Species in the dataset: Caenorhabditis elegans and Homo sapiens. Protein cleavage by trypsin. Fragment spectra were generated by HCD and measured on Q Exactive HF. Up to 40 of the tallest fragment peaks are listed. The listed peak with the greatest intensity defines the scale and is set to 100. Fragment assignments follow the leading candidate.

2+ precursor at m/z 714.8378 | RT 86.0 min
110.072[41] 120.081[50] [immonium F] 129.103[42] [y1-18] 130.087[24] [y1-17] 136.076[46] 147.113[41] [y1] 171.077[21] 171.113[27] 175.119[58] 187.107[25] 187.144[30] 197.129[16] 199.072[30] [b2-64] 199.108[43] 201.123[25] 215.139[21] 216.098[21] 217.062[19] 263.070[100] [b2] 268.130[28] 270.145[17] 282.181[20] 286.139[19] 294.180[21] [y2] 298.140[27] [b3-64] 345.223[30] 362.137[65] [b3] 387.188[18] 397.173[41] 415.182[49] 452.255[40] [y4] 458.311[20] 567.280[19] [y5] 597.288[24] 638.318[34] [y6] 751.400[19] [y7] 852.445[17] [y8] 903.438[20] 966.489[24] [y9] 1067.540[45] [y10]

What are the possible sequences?
M[+15.9949]DVTNTLADGTFK [high, 99%]

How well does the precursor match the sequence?
Taking 714.8374 as the calculated m/z, the error equals +0.6 ppm.

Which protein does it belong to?
TransThyretin-Related family domain (ttr-25, Q9XXQ6, Caenorhabditis elegans), residues 59 to 71.